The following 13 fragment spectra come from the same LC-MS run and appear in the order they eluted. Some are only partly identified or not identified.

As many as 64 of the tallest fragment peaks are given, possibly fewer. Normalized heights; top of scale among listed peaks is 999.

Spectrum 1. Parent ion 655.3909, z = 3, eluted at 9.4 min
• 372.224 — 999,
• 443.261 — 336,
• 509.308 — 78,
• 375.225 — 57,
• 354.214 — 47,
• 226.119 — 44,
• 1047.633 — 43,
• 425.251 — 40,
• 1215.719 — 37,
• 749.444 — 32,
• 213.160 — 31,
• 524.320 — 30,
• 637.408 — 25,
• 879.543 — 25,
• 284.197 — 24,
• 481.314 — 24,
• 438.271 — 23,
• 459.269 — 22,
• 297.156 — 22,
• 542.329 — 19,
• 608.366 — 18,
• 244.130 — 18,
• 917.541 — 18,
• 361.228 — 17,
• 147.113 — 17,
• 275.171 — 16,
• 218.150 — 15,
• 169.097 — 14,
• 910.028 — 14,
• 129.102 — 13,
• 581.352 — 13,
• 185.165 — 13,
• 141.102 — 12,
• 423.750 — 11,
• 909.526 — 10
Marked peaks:
147.113: y(1)
879.543: y(8)
1047.633: y(10)
524.320: y(10)²⁺
1215.719: y(12)
608.366: y(12)²⁺
581.352: b(5)
749.444: b(7)
375.225: b(7)²⁺
423.750: b(8)²⁺
917.541: b(9)
459.269: b(9)²⁺
909.526: b(18)²⁺
129.102: y(1)-H2O
910.028: y(18)-NH3²⁺
First choice: KRAPQPAPAPAPSRPVPVK, probable
Bonds covered: 6 of 18
Protein: Translation initiation factor IF-2 (infB, B2UQQ3)
Location: 25-43

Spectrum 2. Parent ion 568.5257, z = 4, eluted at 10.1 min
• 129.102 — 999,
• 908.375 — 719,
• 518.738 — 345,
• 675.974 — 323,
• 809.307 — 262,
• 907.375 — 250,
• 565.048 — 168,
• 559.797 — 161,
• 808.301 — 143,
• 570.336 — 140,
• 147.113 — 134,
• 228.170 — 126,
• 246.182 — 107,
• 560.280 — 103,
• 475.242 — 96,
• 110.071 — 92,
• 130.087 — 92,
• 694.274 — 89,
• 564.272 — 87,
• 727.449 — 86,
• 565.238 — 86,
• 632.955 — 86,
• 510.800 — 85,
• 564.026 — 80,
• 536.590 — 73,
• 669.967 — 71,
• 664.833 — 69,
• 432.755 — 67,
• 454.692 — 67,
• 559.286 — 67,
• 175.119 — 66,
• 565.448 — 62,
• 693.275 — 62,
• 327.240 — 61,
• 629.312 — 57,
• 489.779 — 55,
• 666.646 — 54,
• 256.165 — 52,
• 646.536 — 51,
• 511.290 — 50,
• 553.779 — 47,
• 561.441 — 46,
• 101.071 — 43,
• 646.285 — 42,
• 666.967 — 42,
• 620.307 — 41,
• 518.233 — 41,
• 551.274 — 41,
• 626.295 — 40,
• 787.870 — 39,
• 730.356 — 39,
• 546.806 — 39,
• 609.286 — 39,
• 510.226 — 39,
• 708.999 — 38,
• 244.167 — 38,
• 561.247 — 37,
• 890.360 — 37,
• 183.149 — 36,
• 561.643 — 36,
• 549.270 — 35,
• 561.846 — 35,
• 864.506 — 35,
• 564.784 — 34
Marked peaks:
147.113: y(1)
246.182: y(2)
518.738: y(9)²⁺
549.270: y(14)³⁺
626.295: b(5)
536.590: b(13)³⁺
609.286: b(15)³⁺
632.955: b(16)³⁺
675.974: b(17)³⁺
708.999: b(18)³⁺
129.102: y(1)-H2O
130.087: y(1)-NH3
559.286: y(5)-H2O
560.280: y(5)-NH3
510.226: y(9)-NH3²⁺
101.071: a(1)
564.026: precursor-H2O⁴⁺
564.272: precursor-NH3⁴⁺
First choice: QPREDRAPREEQDSMAEVK, probable
Bonds covered: 7 of 18
Protein: RNP-1 like RNA-binding protein (Amuc_0967, B2UQR4)
Location: 184-202
Probably co-isolated: VKVDCDHYR, 2+, precursor 567.77. Ions: y(1) 175.119, b(2) 228.170, b(3) 327.240, y(3) 475.242, y(5) 693.275, y(6) 808.301, y(7) 907.375

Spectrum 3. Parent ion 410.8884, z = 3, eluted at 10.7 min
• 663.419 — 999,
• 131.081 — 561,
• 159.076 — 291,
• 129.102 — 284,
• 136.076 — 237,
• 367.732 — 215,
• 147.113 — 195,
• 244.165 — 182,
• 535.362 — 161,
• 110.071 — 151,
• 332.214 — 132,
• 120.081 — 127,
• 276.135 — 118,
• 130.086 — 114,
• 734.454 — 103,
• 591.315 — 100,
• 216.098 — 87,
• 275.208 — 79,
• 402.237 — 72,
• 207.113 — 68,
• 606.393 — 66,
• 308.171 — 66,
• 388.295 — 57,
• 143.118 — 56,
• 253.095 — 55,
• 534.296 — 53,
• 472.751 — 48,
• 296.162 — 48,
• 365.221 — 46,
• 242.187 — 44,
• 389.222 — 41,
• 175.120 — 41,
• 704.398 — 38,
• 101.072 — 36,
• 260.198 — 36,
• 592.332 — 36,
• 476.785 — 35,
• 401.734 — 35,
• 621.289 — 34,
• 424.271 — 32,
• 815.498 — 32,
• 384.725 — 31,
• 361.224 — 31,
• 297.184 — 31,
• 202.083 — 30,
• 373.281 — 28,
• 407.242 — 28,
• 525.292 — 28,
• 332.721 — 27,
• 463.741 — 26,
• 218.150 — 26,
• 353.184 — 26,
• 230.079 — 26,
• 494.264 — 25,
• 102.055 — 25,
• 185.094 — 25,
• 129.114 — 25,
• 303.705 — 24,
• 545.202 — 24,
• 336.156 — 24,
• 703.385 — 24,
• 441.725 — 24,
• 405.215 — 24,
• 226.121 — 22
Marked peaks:
147.113: y(1)
260.198: y(2)
373.281: y(3)
815.498: y(7)
476.785: y(8)²⁺
534.296: y(9)²⁺
545.202: b(4)
129.102: y(1)-H2O
130.086: y(1)-NH3
242.187: y(2)-H2O
525.292: y(9)-H2O²⁺
405.215: precursor-NH3³⁺
102.055: imm E
110.071: imm H
136.076: imm Y
First choice: YDHEANKLLK, confident
Bonds covered: 7 of 9
Protein: Uncharacterized protein (Amuc_1473, B2UL22)
Location: 155-164

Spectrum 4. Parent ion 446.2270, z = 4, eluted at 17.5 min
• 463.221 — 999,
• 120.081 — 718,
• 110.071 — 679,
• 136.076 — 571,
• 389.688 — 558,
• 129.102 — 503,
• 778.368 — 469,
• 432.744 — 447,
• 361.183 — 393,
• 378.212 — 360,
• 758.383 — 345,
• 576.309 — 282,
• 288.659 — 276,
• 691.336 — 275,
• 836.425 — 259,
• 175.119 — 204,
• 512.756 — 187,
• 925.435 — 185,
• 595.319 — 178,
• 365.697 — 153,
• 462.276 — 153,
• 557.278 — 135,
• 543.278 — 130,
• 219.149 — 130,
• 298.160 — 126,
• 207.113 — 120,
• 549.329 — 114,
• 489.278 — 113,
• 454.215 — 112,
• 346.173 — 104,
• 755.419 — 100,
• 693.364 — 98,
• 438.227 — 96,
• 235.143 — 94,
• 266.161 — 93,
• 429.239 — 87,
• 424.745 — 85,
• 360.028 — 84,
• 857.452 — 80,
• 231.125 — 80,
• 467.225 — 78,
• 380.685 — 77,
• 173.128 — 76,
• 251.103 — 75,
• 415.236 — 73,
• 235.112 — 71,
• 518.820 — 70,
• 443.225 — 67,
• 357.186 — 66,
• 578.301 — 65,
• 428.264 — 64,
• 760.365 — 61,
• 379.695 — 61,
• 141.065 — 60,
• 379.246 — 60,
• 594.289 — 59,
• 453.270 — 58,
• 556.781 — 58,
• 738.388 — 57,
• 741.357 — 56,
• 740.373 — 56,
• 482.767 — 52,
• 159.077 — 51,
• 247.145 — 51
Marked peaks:
175.119: y(1)
361.183: y(3)
489.278: y(4)
576.309: y(5)
288.659: y(5)²⁺
691.336: y(6)
346.173: y(6)²⁺
778.368: y(7)
389.688: y(7)²⁺
925.435: y(8)
463.221: y(8)²⁺
512.756: y(9)²⁺
594.289: y(10)²⁺
266.161: b(2)
379.246: b(3)
595.319: b(5)
298.160: b(5)²⁺
758.383: b(6)
379.695: b(6)²⁺
857.452: b(7)
760.365: y(7)-H2O
380.685: y(7)-H2O²⁺
454.215: y(8)-H2O²⁺
740.373: b(6)-H2O
741.357: b(6)-NH3
219.149: VF-CO internal
247.145: VF internal
467.225: HITD internal
110.071: imm H
120.081: imm F
136.076: imm Y
First choice: KHITDYVFSDSKGER, confident
Bonds covered: 11 of 14
Protein: Type III restriction protein res subunit (Amuc_1522, B2ULF6)
Location: 891-905

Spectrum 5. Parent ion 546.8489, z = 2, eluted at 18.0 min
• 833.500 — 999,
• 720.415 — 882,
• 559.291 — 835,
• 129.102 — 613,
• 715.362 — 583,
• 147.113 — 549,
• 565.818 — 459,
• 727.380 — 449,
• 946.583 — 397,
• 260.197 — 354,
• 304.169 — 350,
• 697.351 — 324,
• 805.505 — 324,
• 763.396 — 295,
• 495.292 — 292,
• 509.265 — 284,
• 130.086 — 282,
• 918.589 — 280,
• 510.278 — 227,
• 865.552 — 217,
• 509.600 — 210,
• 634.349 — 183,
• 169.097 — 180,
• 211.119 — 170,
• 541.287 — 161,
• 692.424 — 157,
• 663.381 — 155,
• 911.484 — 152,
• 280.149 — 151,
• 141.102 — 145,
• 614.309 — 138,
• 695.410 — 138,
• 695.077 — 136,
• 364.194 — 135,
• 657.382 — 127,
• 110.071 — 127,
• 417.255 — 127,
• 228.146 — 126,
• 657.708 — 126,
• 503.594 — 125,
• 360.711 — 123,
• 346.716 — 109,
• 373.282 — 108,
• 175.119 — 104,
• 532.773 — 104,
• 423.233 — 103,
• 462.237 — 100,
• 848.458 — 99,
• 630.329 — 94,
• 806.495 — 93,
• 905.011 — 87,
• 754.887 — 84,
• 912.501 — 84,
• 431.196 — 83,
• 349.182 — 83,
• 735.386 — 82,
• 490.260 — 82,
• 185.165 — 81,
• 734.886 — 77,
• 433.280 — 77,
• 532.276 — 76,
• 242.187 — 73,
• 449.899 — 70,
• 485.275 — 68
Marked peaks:
147.113: y(1)
260.197: y(2)
373.282: y(3)
865.552: y(9)
433.280: y(9)²⁺
228.146: b(2)
510.278: b(6)
304.169: b(7)²⁺
720.415: b(8)
360.711: b(8)²⁺
833.500: b(9)
417.255: b(9)²⁺
946.583: b(10)
129.102: y(1)-H2O
130.086: y(1)-NH3
242.187: y(2)-H2O
211.119: b(2)-NH3
692.424: a(8)
805.505: a(9)
918.589: a(10)
First choice: ARPGGAPILLK, confident
Bonds covered: 6 of 10
Protein: beta-N-acetylhexosaminidase (Amuc_1032, B2UQX3)
Location: 389-399
Probably co-isolated: KADGLETPVPAPPAM(ox)K, 3+, precursor 546.62. Ions: y(4) 462.237, b(5) 485.275, y(5) 559.291, y(6) 630.329, b(7) 715.362, y(7) 727.380, b(9) 911.484

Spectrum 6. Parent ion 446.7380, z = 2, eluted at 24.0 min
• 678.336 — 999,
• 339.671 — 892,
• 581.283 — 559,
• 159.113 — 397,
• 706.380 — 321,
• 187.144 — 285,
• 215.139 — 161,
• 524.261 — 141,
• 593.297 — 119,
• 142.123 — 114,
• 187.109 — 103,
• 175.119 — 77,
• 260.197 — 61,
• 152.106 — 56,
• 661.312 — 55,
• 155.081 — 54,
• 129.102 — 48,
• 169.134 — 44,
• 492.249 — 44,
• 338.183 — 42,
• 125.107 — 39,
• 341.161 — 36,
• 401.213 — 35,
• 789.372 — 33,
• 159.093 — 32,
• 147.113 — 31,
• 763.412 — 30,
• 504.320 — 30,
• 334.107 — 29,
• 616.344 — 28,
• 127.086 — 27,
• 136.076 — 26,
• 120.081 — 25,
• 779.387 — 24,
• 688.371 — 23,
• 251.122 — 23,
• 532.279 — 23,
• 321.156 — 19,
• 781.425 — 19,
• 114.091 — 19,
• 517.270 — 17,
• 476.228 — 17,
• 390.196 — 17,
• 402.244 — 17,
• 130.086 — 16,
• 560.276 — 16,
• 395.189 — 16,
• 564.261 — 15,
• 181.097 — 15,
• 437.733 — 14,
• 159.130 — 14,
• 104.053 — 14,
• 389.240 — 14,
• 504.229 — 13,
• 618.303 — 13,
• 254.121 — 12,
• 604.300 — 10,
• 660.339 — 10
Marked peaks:
175.119: y(1)
338.183: y(2)
524.261: y(3)
581.283: y(4)
678.336: y(5)
339.671: y(5)²⁺
779.387: y(6)
390.196: y(6)²⁺
215.139: b(2)
321.156: y(2)-NH3
564.261: y(4)-NH3
661.312: y(5)-NH3
187.144: a(2)
437.733: precursor-H2O²⁺
127.086: PG-CO internal
155.081: PG internal
341.161: PGW internal
136.076: imm Y
159.093: imm W
First choice: LTPGWYR, confident
Bonds covered: 6 of 6
Probably co-isolated: MFVDNIR, 2+, precursor 447.73. Ions: y(3) 402.244, y(4) 517.270, y(5) 616.344, y(6) 763.412

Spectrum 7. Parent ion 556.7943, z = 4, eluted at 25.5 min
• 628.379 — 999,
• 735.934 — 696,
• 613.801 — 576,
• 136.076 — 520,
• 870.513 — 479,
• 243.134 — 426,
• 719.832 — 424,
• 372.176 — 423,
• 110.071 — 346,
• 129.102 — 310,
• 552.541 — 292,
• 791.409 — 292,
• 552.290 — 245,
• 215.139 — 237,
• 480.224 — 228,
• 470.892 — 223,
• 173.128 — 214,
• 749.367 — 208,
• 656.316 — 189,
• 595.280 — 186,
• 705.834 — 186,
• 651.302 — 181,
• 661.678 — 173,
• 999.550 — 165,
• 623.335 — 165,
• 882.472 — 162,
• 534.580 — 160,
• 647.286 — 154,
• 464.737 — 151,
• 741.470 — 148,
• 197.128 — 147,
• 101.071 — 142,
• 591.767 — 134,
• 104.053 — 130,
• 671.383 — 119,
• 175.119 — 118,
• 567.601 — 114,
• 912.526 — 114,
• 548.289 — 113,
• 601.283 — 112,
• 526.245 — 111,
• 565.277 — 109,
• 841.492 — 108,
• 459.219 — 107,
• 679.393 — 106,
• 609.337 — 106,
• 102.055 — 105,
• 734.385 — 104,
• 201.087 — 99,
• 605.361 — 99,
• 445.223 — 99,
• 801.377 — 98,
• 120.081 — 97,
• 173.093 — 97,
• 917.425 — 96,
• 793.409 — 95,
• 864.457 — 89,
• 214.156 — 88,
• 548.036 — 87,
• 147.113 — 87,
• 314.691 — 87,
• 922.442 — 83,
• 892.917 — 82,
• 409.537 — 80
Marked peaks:
175.119: y(1)
734.385: y(6)
791.409: y(7)
464.737: y(8)²⁺
565.277: y(10)²⁺
613.801: y(11)²⁺
409.537: y(11)³⁺
623.335: y(17)³⁺
661.678: y(18)³⁺
609.337: b(5)-NH3
882.472: b(8)-NH3
101.071: a(1)
214.156: a(2)
552.290: precursor-H2O⁴⁺
552.541: precursor-NH3⁴⁺
102.055: imm E
104.053: imm M
110.071: imm H
First choice: QIDLRVSSVPSNHGESIVMR, probable
Bonds covered: 8 of 19
Protein: Type II secretion system protein E (Amuc_1586, B2ULL9)
Location: 244-263

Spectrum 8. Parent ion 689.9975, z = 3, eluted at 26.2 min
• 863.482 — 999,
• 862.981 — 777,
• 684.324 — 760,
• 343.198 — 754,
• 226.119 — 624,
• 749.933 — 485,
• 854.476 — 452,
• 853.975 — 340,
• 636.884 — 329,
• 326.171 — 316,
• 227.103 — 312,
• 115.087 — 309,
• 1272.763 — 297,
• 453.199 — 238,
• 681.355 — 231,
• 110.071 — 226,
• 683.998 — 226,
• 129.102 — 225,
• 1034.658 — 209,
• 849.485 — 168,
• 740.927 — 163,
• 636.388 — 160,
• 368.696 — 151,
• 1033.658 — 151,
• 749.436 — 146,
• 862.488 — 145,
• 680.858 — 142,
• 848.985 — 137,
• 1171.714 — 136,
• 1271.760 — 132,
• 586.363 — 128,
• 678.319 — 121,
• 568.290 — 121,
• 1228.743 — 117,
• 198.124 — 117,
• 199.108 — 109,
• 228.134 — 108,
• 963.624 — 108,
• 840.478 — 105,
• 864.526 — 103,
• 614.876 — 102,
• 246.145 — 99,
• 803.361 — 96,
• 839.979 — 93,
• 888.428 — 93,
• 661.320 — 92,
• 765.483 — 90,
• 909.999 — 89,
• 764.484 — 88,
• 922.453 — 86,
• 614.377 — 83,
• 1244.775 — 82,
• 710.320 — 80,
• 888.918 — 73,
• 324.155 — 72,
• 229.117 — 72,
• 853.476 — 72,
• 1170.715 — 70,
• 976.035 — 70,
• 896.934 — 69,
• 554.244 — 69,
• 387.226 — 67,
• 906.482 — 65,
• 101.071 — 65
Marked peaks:
368.696: y(7)²⁺
568.290: y(10)²⁺
661.320: y(12)²⁺
896.934: y(16)²⁺
710.320: y(13)-NH3²⁺
803.361: y(14)-NH3²⁺
888.428: y(16)-NH3²⁺
101.071: a(1)
683.998: precursor-H2O³⁺
684.324: precursor-NH3³⁺
First choice: QFGLWDADNREYRGAGGR, possible
Probably co-isolated: LLRPANVVVAHTPEPEPQV, 3+, precursor 689.39. Ions: y(2) 246.145, y(3) 343.198, b(10) 1033.658, b(11) 1170.715, b(12) 1271.760

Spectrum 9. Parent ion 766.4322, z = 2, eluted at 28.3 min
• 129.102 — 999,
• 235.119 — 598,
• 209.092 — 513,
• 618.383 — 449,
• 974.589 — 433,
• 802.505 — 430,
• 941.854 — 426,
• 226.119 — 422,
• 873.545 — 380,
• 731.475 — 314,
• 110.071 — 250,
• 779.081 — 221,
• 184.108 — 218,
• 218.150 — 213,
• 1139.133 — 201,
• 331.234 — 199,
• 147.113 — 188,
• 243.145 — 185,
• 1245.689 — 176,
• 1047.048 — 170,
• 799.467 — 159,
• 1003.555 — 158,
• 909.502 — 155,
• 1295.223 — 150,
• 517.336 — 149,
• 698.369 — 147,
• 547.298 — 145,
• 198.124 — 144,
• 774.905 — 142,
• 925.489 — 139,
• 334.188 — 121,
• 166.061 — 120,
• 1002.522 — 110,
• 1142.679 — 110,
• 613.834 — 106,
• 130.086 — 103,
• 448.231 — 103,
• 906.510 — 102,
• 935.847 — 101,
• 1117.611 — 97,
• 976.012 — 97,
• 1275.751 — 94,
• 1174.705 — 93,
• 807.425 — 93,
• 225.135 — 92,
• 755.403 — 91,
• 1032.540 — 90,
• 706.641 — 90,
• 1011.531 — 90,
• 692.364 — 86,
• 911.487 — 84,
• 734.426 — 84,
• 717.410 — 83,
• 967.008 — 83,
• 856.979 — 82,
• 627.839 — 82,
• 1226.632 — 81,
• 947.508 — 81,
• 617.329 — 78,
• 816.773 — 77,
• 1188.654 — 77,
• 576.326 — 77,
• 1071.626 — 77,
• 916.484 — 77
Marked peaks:
147.113: y(1)
717.410: y(6)
1071.626: y(9)
1142.679: y(10)
129.102: y(1)-H2O
130.086: y(1)-NH3
734.426: precursor-CH4SO²⁺
First choice: M(ox)NKAQLIELIQSK, probable
Bonds covered: 4 of 12
Protein: Histone family protein DNA-binding protein (Amuc_1896, B2UNJ4)
Location: 1-13
Probably co-isolated: NKPHVNVGTIGHVDHGKTSLTAAITSVLAK, 4+, precursor 767.18. Ions: y(2) 218.150, b(2) 243.145, y(3) 331.234, y(5) 517.336, b(5) 576.326, y(6) 618.383, y(8) 802.505, y(9) 873.545, b(9) 947.508, y(10) 974.589, b(11) 1117.611, y(12) 1174.705, y(13) 1275.751

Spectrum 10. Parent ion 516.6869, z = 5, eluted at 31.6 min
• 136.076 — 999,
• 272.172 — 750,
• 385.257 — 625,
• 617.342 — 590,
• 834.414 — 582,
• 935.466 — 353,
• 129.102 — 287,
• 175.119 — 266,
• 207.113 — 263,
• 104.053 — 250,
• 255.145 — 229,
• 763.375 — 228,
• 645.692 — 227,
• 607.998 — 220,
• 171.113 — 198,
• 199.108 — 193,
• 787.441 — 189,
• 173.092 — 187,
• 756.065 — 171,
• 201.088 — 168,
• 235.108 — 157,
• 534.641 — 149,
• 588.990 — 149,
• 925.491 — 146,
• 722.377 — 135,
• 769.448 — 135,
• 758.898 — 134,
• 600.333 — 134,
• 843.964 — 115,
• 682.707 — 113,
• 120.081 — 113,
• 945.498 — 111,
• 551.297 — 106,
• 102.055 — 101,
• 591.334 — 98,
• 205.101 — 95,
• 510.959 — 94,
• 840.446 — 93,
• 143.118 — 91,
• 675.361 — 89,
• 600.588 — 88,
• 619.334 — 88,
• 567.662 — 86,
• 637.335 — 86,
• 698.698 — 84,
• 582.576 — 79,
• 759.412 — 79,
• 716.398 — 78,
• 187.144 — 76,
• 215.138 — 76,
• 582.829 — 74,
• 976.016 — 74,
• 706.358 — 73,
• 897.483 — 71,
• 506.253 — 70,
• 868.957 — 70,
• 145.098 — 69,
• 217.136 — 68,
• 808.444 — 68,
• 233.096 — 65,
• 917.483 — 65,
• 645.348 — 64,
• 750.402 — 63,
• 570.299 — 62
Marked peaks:
175.119: y(1)
272.172: y(2)
385.257: y(3)
617.342: y(5)
787.441: y(7)
235.108: b(2)
945.498: b(8)
758.898: b(13)²⁺
840.446: b(14)²⁺
925.491: b(16)²⁺
255.145: y(2)-NH3
769.448: y(7)-H2O
645.348: y(11)-NH3²⁺
750.402: b(13)-NH3²⁺
207.113: a(2)
143.118: IG-CO internal
171.113: IG internal
173.092: AE-CO internal
187.144: LT-CO internal
201.088: AE internal
205.101: TM-CO internal
215.138: LT internal
233.096: TM internal
102.055: imm E
104.053: imm M
136.076: imm Y
First choice: YAELRAQLKAEKDYIGLTMLPR, probable
Bonds covered: 10 of 21
Protein: Small ribosomal subunit protein uS14 (rpsN, B2UP25)
Location: 20-41

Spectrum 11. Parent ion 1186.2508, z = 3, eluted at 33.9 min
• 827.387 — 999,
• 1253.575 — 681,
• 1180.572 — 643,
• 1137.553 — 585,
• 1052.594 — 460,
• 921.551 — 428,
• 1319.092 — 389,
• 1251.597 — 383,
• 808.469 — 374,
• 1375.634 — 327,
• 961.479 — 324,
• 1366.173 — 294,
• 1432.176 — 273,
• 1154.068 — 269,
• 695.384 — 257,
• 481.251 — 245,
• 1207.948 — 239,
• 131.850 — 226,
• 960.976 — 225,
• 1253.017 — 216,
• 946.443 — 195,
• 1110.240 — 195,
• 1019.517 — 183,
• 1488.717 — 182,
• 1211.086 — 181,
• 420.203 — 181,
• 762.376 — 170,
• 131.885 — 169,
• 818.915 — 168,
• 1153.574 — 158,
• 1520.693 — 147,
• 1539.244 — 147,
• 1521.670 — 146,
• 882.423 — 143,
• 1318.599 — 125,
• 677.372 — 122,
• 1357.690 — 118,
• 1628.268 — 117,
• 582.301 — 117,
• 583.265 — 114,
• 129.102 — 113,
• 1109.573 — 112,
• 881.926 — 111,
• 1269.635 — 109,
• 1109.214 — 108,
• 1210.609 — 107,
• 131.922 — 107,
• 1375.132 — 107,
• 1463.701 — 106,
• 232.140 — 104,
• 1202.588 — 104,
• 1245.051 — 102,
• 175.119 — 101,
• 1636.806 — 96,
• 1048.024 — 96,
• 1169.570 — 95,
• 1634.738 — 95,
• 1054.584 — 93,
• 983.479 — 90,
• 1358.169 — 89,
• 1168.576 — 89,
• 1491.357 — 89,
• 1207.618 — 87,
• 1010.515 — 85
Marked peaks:
175.119: y(1)
232.140: y(2)
420.203: y(4)
583.265: y(5)
827.387: y(7)
983.479: y(9)
1137.553: y(11)
1251.597: y(12)
1520.693: y(15)
1634.738: y(16)
881.926: y(17)²⁺
946.443: y(18)²⁺
1318.599: y(24)²⁺
1375.132: y(25)²⁺
481.251: b(4)
582.301: b(5)
695.384: b(6)
808.469: b(7)
921.551: b(8)
1052.594: b(9)
1153.574: b(20)²⁺
677.372: b(6)-H2O
1180.572: precursor-NH3³⁺
882.423: y(17)²⁺ 13C
1154.068: b(20)²⁺ 13C
1375.634: y(25)²⁺ 13C
First choice: KSQHTLIIMPTWNDEKNGPDNPGGVPFYGMGR, probable
Bonds covered: 18 of 31
Protein: Peptidase M43 pregnancy-associated plasma-A domain-containing protein (Amuc_1119, B2UR60)
Location: 140-171

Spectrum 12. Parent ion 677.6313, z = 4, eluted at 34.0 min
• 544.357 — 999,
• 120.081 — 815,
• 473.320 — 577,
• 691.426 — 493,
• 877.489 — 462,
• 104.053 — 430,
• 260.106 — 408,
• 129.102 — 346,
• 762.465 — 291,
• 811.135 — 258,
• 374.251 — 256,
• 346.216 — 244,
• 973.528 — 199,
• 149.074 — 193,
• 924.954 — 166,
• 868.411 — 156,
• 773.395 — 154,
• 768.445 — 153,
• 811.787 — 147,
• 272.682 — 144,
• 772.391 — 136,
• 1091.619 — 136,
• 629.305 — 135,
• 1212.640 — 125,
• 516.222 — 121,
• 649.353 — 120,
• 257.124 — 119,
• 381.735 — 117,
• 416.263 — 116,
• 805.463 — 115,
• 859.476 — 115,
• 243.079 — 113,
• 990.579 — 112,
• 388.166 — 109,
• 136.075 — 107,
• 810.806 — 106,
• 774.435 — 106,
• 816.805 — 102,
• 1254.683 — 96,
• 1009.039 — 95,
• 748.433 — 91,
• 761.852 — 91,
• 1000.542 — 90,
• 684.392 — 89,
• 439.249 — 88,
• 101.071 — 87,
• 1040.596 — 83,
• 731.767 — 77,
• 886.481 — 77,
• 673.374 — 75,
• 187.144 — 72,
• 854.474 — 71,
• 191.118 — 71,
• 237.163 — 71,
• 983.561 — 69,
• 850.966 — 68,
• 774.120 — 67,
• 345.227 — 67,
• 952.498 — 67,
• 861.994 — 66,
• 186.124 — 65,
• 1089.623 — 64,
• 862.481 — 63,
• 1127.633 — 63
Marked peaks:
374.251: y(3)
473.320: y(4)
237.163: y(4)²⁺
544.357: y(5)
272.682: y(5)²⁺
691.426: y(6)
346.216: y(6)²⁺
762.465: y(7)
381.735: y(7)²⁺
877.489: y(8)
439.249: y(8)²⁺
990.579: y(9)
1091.619: y(10)
1254.683: y(11)
684.392: y(12)²⁺
748.433: y(13)²⁺
861.994: y(15)²⁺
983.561: y(17)²⁺
774.120: y(20)³⁺
816.805: y(21)³⁺
260.106: b(2)
388.166: b(3)
516.222: b(4)
629.305: b(5)
1212.640: b(10)
859.476: b(14)²⁺
973.528: b(16)²⁺
649.353: b(16)³⁺
1009.039: b(17)²⁺
854.474: b(22)³⁺
129.102: y(1)-H2O
243.079: b(2)-NH3
850.966: b(14)-NH3²⁺
1000.542: b(17)-NH3²⁺
673.374: precursor-NH3⁴⁺
257.124: QQ internal
101.071: imm Q
104.053: imm M
120.081: imm F
136.075: imm Y
First choice: MQQQILDKNIKLYTIDAFAVARK, confident
Bonds covered: 18 of 22
Protein: Pyruvate flavodoxin/ferredoxin oxidoreductase domain protein (Amuc_0799, B2UQ98)
Location: 542-564

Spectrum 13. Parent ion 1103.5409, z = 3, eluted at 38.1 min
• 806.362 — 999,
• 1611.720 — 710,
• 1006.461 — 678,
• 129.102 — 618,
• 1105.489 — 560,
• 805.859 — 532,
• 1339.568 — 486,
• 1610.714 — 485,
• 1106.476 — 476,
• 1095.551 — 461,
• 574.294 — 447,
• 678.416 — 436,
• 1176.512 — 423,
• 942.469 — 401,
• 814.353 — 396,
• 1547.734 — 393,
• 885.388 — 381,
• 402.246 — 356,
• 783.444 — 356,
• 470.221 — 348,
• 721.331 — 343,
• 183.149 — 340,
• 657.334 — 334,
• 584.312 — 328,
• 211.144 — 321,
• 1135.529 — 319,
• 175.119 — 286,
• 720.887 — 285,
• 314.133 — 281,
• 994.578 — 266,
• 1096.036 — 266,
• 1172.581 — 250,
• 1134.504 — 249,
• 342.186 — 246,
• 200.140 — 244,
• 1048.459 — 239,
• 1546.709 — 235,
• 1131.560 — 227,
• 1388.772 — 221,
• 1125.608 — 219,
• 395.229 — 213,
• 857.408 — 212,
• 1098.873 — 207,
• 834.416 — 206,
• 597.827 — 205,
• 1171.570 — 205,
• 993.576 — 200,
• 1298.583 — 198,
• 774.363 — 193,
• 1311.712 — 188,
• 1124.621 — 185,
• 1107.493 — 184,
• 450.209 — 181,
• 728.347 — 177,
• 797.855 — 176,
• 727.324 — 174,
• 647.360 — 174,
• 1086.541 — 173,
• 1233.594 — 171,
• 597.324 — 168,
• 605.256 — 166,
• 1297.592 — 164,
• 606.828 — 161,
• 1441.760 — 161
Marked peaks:
175.119: y(1)
402.246: y(3)
574.294: y(5)
721.331: y(6)
834.416: y(7)
1006.461: y(9)
1297.592: y(11)
1610.714: y(14)
805.859: y(14)²⁺
200.140: b(2)
783.444: b(7)
993.576: b(9)
1124.621: b(10)
657.334: y(6)-CH4SO
942.469: y(9)-CH4SO
1233.594: y(11)-CH4SO
1546.709: y(28)-NH3²⁺
597.324: b(11)-H2O²⁺
1171.570: b(22)-H2O²⁺
314.133: PTD internal
342.186: PIM internal
584.312: PIMLE internal
605.256: PTDYQ internal
597.827: b(11)-H2O²⁺ 13C
806.362: y(14)²⁺ 13C
1611.720: y(14) 13C
First choice: AKPIMLEPIMSVEASTPTDYQGDIM(ox)GDLNR, probable
Bonds covered: 12 of 29
Protein: Elongation factor G (fusA, B2UMU2)
Location: 619-648

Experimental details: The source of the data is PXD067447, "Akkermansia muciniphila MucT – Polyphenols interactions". The sample was prepared from Akkermansia muciniphila ATCC BAA-835. Recorded for this sample: strain: MucT (ATCC BAA-835); material: cells; medium: basal medium; treatment: vehicle control; time: 12 h. Digestion enzyme: trypsin. Acquired on Orbitrap Exploris 480 with HCD.